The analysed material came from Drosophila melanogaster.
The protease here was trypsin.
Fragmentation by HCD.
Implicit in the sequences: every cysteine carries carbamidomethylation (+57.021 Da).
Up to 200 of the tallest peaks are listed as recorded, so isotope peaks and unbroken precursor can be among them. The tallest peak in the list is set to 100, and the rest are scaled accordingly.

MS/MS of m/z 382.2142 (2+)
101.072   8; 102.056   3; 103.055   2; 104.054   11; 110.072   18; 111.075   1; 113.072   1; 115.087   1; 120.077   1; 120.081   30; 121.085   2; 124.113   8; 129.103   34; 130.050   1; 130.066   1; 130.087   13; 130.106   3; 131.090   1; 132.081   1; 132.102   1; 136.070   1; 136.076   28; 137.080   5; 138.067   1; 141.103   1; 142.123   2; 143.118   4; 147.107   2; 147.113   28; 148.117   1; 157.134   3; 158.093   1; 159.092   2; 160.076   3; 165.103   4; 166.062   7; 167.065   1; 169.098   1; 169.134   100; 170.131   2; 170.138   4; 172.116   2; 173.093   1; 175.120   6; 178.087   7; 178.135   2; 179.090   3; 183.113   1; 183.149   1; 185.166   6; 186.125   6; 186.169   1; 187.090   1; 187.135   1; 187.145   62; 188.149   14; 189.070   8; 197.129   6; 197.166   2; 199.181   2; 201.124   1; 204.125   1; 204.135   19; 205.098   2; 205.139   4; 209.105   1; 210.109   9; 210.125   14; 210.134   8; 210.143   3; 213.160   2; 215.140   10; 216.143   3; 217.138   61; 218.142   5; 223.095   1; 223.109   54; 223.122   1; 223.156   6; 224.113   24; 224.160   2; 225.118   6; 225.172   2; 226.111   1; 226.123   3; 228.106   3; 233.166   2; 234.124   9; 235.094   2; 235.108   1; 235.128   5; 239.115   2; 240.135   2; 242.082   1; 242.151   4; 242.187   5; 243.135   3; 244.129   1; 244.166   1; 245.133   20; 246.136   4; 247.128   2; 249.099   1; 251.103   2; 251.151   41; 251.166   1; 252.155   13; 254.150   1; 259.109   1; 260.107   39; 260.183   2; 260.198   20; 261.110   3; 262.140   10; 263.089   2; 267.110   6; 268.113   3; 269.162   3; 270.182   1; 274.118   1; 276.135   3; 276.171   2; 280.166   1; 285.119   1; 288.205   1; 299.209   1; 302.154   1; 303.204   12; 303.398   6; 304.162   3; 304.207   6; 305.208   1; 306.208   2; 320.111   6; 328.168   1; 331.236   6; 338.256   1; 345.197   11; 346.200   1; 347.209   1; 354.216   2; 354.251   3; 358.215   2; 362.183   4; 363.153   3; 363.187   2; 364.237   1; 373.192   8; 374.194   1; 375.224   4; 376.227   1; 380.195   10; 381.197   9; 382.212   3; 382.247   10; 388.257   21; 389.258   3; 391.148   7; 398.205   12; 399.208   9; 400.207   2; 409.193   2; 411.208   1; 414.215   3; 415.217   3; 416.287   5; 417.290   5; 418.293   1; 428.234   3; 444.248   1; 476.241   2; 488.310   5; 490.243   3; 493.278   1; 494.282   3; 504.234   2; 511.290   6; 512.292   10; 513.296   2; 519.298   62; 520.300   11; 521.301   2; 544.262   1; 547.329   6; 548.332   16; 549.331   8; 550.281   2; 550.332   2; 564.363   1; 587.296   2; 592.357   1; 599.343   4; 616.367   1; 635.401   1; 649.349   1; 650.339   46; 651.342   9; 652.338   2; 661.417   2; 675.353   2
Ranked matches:
1. LMMGALK | very strong
Modified residues: none
Molecular formula: C33H62N8O8S2
Calculated mass: 762.4132 Da
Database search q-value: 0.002
Organism: Drosophila melanogaster
Precursor neutral mass: 762.414 Da
Order taken from the database: none
Explained peaks: 147.113 -> y1; 260.198 -> y2; 331.236 -> y3; 388.257 -> y4; 519.298 -> y5; 650.339 -> y6; 245.133 -> b2; 504.234 -> b5; 129.103 -> y1-H2O; 130.087 -> y1-NH3; 242.187 -> y2-H2O; 217.138 -> a2; 476.241 -> a5; 242.151 -> int(GAL); 260.107 -> int(MGA); 320.111 -> int(MMG); 373.192 -> int(MGAL); 391.148 -> int(MMGA); 104.054 -> imm(M); 131.090 -> y1-NH3 iso1; 148.117 -> y1 iso1; 218.142 -> a2 iso1; 246.136 -> b2 iso1; 261.110 -> int(MGA) iso1; 374.194 -> int(MGAL) iso1; 389.258 -> y4 iso1; 520.300 -> y5 iso1; 521.301 -> y5 iso2; 651.342 -> y6 iso1